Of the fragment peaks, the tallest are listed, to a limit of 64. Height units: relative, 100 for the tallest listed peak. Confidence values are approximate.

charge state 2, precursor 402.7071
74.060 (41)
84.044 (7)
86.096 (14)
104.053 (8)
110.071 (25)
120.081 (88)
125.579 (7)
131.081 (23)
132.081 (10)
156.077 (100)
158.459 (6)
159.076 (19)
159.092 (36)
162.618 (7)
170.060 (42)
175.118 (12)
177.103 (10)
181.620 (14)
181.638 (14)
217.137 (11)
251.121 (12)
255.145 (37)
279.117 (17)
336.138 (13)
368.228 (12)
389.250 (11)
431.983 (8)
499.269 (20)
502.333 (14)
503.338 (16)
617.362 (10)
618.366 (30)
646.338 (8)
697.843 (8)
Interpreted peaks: 156.077 (y1), 255.145 (y2), 368.228 (y3), 499.269 (y4), 646.338 (y5), 159.076 (b2), 74.060 (a1), 131.081 (a2), 251.121 (int FM-CO), 279.117 (int FM), 336.138 (int GFM), 86.096 (imm(L/I)), 104.053 (imm(M)), 110.071 (imm(H)), 120.081 (imm(F))
Putative peptide: TGFMIVH, 0.99
PTMs: none | Molecular formula: C37H57N9O9S | Error: -0.4 ppm | Explained intensity: 61% | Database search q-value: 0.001 | Neutral mass: 803.400 Da | Residues whose order the peaks leave open: T1-G2

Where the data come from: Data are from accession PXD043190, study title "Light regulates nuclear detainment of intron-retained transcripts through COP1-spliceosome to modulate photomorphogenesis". This sample is of Arabidopsis thaliana origin. Sample conditions: genotype: DCS3 overexpression (HA tag); treatment: immunoprecipitation bait DCS3 (HA tag). Proteins were digested with trypsin. MS2 spectra: HCD, acquired on Orbitrap Fusion.